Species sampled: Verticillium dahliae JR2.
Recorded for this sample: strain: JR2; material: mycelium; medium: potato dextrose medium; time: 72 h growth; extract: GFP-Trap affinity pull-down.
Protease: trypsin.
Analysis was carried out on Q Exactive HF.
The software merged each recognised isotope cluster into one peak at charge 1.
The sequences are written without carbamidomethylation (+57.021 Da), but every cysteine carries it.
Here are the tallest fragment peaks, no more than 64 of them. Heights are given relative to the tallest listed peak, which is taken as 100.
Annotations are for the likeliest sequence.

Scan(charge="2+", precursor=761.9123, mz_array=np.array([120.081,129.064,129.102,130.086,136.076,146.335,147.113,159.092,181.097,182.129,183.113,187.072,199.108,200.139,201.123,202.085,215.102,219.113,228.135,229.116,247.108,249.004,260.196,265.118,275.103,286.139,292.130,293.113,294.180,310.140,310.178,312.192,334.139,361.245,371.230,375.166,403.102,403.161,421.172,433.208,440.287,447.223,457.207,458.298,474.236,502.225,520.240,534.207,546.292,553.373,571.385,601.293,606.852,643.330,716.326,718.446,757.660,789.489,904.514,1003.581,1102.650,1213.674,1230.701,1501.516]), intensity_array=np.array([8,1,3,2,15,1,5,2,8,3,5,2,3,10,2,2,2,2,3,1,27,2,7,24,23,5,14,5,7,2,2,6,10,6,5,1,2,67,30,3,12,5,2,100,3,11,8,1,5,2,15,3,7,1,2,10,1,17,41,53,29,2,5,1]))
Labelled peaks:
147.11,y1 +K
260.20,y2 +L
361.25,y3 +T
458.30,y4 +P
571.39,y5 +L
718.45,y6 +F
789.49,y7 +A
904.51,y8 +D
1003.58,y9 +V
1102.65,y10 +V
1230.70,y11 +Q
293.11,b2 +EY
421.17,b3 +Q
520.24,b4 +V
129.10,y1-18
130.09,y1-17
440.29,y4-18
553.37,y5-18
1213.67,y11-17
606.85,y11-18^2+
275.10,b2-18
403.16,b3-18
502.23,b4-18
601.29,b5-18
716.33,b6-18
265.12,a2
181.10,int(PT-18)
187.07,int(DA)
199.11,int(PT)
200.14,int(QV-28)
215.10,int(VD)
219.11,int(AF)
228.14,int(QV)
286.14,int(VDA)
292.13,int(YQ)
294.18,int(LPT-18)
312.19,int(LPT)
334.14,int(DAF)
433.21,int(VDAF)
447.22,int(DAFL)
120.08,immonium F
136.08,immonium Y
ID: EYQVVDAFLPTLK (99%)
Modifications: none; Chemical formula: C72H111N15O21; Monoisotopic mass: 1521.8079 Da; Mass error: +1.4 ppm; Explained intensity: 89%; Backbone bonds with an ion: 11 of 12; Taxon: Verticillium dahliae; Measured neutral mass: 1521.810 Da; Order not shown by the fragments: E1-Y2